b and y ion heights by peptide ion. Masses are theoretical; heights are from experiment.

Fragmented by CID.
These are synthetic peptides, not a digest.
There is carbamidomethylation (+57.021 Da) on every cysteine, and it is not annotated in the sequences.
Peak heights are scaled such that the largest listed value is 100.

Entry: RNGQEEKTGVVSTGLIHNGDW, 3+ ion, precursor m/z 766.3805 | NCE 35
271.151 4 (b2); 320.124 7 (y2); 328.173 4 (b3); 357.662 4 (b6++); 421.709 13 (b7++); 427.711 4 (y7++); 456.231 20 (b4); 472.233 24 (b8++);
491.188 9 (y4); 500.744 7 (b9++); 550.278 33 (b10++); 585.274 82 (b5); 599.812 69 (b11++); 628.247 62 (y5); 643.328 22 (b12++); 649.330 7 (y12++);
693.852 27 (b13++); 714.317 91 (b6); 722.363 22 (b14++); 728.365 16 (y14++); 741.331 38 (y6); 778.905 22 (b15++); 792.412 13 (y15++); 835.447 62 (b16++);
842.411 49 (b7); 854.416 16 (y7); 856.934 20 (y16++); 903.977 84 (b17++); 911.437 69 (y8); 921.455 7 (y17++); 943.459 9 (b8); 960.998 13 (b18++);
989.509 20 (b19++); 1000.481 7 (b9); 1012.485 47 (y9); 1013.995 22 (y19++); 1047.022 64 (b20++); 1071.016 4 (y20++); 1099.517 100 (y10); 1198.585 56 (y11);
1297.654 4 (y12); 1354.675 7 (y13); 1455.723 9 (y14)

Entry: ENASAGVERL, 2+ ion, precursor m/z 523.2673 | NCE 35
244.093 5 (b2); 288.203 18 (y2); 315.130 6 (b3); 366.206 16 (y7++); 401.725 4 (y8++); 402.162 10 (b4); 417.246 60 (y3); 457.720 75 (b9++);
458.746 18 (y9++); 473.199 11 (b5); 516.314 15 (y4); 573.336 100 (y5); 629.289 4 (b7); 644.373 36 (y6); 731.405 22 (y7); 758.332 2 (b8);
802.442 13 (y8); 914.433 4 (b9); 916.485 2 (y9)

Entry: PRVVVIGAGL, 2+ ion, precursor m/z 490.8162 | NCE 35
189.123 49 (y2); 254.161 3 (b2); 260.160 7 (y3); 317.182 36 (y4); 332.729 2 (b6++); 353.230 2 (b3); 361.240 9 (b7++); 396.758 28 (b8++);
425.269 45 (b9++); 430.266 43 (y5); 452.298 24 (b4); 529.334 14 (y6); 551.366 57 (b5); 628.403 1 (y7); 664.450 100 (b6); 721.472 23 (b7);
727.471 2 (y8); 792.509 81 (b8); 849.531 28 (b9)